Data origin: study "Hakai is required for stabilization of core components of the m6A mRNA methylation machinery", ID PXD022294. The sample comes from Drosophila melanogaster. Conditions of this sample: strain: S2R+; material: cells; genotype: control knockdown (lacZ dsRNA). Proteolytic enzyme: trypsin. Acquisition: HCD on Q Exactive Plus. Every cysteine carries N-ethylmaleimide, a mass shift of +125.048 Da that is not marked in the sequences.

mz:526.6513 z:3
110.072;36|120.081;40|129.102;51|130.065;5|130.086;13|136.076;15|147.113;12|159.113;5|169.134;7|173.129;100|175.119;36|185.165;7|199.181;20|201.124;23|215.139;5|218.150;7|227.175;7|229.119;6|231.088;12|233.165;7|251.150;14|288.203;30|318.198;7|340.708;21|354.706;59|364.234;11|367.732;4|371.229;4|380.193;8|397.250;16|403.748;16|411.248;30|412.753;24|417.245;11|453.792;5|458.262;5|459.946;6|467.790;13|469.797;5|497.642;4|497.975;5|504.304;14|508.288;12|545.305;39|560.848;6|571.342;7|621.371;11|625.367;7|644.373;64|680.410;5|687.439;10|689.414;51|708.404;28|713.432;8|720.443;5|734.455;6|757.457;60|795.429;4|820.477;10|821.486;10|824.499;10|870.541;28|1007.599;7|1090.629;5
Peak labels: {"Imm-H": 110.07, "a2": 173.13, "y1": 175.12, "LL-CO internal": 199.18, "b2": 201.12, "LL internal": 227.18, "IH internal": 251.15, "y2": 288.20, "b6^2": 354.71, "IHL internal": 364.23, "LKE internal": 371.23, "EIH internal": 380.19, "b7^2": 411.25, "y3": 417.25, "b4": 458.26, "y11^3": 459.95, "b8^2": 467.79, "y12^3": 497.64, "y12^3 isotope": 497.98, "y8^2": 504.30, "KEIH internal": 508.29, "y4": 545.31, "y9^2": 560.85, "b5": 571.34, "y10^2": 625.37, "y5": 644.37, "y11-H2O^2": 680.41, "y11^2": 689.41, "b6": 708.40, "y6": 757.46, "b7": 821.49, "y7": 870.54, "y8": 1007.60}
Peptide: SLKEIHLLVQELR [99%]
Mods: none
Theoretical neutral mass: 1576.9301 Da
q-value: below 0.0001
Measured neutral mass: 1576.932 Da